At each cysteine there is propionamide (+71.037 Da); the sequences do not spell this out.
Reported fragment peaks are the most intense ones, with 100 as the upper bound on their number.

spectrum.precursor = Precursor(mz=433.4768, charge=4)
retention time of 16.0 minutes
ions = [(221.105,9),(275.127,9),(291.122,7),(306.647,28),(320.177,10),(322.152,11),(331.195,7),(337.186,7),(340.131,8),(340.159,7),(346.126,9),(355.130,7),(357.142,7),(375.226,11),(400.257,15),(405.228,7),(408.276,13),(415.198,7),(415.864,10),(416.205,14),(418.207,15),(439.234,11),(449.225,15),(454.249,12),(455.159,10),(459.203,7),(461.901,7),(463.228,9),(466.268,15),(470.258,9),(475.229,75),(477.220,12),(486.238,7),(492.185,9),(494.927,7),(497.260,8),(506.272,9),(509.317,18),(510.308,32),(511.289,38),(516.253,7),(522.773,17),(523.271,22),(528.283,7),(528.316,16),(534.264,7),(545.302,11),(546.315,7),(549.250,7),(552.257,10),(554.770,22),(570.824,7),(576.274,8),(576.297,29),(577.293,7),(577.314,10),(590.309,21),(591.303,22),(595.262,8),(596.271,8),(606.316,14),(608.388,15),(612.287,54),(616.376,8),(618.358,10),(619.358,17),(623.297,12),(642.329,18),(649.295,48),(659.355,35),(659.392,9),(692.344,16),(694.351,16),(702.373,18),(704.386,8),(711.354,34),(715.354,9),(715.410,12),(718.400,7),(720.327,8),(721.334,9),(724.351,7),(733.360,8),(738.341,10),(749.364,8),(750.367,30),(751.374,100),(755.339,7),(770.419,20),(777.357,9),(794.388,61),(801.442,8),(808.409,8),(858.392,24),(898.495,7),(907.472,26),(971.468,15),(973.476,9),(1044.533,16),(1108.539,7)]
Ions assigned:
y3+ +NER	418.207
y4+ +G	475.229
y5+ +H	612.287
y5++	306.647
y6+ +V	711.354
y7+ +M[+15.9949]	858.392
y8+ +L	971.468
y8++	486.238
y9+ +H	1108.539
y9++	554.770
y10++ +H	623.297
y10+++	415.864
y12++ +TT	724.351
y13+++ +V	516.253
y5-NH3+	595.262
y7-CH4SO+	794.388
y8-CH4SO+	907.472
y9-CH4SO+	1044.533
y9-CH4SO++	522.773
y10-CH4SO++	591.303
y12-CH4SO++	692.344
y12-H2O++	715.354
internal TTH-H2O	322.152
internal TTH	340.159
internal VTTH	439.234
internal TTHH	477.220
y9-CH4SO++ M+1	523.271
Peptide call: ALVTTHHLM[+15.9949]VHGNER (99%)
PTMs: oxidation on M9 | Share of listed intensity explained: 36% | Bonds covered: 10 of 14 | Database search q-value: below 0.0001 | Source protein: Clathrin coat assembly protein AP180 (SNAP91, O60641) | Taxon: Homo sapiens

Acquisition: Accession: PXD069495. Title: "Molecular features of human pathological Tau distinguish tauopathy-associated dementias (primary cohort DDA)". The sample derives from Homo sapiens. Sample details: material: cerebral cortex; clinical group: chronic traumatic encephalopathy; extract: sarkosyl-insoluble fraction. Enzyme used for proteolysis: trypsin. Run on timsTOF Pro.